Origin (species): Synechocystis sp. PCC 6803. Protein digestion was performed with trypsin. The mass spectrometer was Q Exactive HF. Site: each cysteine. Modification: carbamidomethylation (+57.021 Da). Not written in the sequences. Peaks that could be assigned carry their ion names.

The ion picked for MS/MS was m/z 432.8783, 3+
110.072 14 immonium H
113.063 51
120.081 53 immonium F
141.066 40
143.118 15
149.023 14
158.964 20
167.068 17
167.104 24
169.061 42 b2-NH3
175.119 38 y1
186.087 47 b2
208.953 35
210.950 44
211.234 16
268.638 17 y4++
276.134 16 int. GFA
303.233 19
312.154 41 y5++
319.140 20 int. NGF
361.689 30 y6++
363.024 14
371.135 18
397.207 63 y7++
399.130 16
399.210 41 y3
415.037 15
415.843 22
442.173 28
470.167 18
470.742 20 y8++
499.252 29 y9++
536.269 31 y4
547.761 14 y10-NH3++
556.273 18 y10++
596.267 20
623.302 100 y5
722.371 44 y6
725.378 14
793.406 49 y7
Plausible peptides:
- ANNGFAVSHSHR (99%)
Mods: none
Calculated mass: 1295.6119 Da
Error: +0.9 ppm
Taxon: Synechocystis sp.